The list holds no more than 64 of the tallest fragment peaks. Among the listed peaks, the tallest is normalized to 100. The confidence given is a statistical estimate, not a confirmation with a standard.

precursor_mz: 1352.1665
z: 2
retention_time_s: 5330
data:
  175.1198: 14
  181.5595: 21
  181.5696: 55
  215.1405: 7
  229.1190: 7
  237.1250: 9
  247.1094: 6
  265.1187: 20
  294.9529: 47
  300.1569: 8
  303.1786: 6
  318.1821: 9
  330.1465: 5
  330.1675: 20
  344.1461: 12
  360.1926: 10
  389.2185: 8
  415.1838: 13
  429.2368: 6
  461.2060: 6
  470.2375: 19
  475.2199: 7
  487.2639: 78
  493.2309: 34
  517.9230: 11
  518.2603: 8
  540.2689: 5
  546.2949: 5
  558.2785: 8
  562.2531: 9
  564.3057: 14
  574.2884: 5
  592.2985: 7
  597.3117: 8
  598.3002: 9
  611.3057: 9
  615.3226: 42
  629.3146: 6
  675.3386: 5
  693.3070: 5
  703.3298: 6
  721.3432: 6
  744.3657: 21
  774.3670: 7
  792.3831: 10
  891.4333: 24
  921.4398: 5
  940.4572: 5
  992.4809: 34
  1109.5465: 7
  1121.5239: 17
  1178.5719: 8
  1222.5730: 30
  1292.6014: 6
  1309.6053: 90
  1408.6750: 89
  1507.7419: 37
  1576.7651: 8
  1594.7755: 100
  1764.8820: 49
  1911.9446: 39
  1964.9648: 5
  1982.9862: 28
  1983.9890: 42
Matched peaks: {"y1 +R": 175.1198, "y2 +Q": 303.1786, "y4 +PS": 487.2639, "y5 +Q": 615.3226, "y6 +E": 744.3657, "y7 +F": 891.4333, "y8 +T": 992.4809, "y9 +E": 1121.5239, "y10 +T": 1222.5730, "y11 +S": 1309.6053, "y12 +V": 1408.6750, "y13 +V": 1507.7419, "y14 +S": 1594.7755, "y15 +K[+42.0106]": 1764.8820, "y16 +F": 1911.9446, "y17 +A": 1982.9862, "b2 +YT": 265.1187, "b4 +LD": 493.2309, "b5 +V": 592.2985, "b6 +E": 721.3432, "b7 +A": 792.3831, "b9 +FK[+42.0106]": 1109.5465, "y4-NH3": 470.2375, "y5-H2O": 597.3117, "y5-NH3": 598.3002, "y14-H2O": 1576.7651, "y17-H2O": 1964.9648, "b2-H2O": 247.1094, "b3-H2O": 360.1926, "b4-H2O": 475.2199, "b5-H2O": 574.2884, "b6-H2O": 703.3298, "b7-H2O": 774.3670, "b8-H2O": 921.4398, "b10-H2O": 1178.5719, "a2": 237.1250, "a5": 564.3057, "int. TL": 215.1405, "int. LD": 229.1190, "int. VEA": 300.1569, "int. FK[+42.0106]": 318.1821, "int. TLD": 330.1675, "int. DVE": 344.1461, "int. AFK[+42.0106]": 389.2185, "int. DVEA": 415.1838, "int. TLDV": 429.2368, "int. EAFK[+42.0106]": 518.2603, "y17 isotope": 1983.9890}
Top candidate: YTLDVEAFK[+42.0106]SVVSTETFEQPSQR
Estimated confidence: almost certain, 99%
Alternative assignments: none found
Theoretical neutral mass: 2702.3075 Da
Precursor error: +4.0 ppm
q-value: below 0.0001
Neutral mass: 2702.318 Da
Residues whose order the peaks leave open: Y1-T2, L3-D4, P20-S21

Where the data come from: Source organism: Saccharomyces cerevisiae. Sample conditions: material: cells; medium: medium lacking leucine and uracil. The protease used was trypsin. Acquisition: HCD on Orbitrap Eclipse.